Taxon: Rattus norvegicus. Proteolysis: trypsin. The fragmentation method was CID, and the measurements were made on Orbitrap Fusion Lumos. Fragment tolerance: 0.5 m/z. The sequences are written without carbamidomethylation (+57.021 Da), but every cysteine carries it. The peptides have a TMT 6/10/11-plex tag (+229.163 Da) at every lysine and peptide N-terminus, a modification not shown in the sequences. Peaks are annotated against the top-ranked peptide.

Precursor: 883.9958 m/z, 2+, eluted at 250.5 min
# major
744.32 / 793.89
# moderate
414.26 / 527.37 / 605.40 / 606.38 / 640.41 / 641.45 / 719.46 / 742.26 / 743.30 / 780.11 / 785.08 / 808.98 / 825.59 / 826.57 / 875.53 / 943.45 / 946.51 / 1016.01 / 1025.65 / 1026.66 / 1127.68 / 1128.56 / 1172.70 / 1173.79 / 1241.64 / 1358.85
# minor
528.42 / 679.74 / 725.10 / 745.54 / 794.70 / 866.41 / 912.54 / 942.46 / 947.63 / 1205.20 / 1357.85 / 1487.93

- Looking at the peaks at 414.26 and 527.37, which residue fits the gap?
  Delta = 113.11; match: leucine or isoleucine (L/I) (residue mass 113.08).

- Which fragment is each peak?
  - y6, 742.26
- y8 +SL, 942.46
- b2 +LA, 414.26
- b3 +L, 527.37
- b4 +I, 640.41
- b6 +GQ, 825.59
- b7 +S, 912.54
- b8 +L, 1025.65
- b9 +F, 1172.70
- b11 +GQ, 1357.85
- b3 13C, 528.42
- b4 13C, 641.45
- b6 13C, 826.57
- b8 13C, 1026.66

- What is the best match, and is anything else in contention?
  LALIGQSLFGQEVY - 99%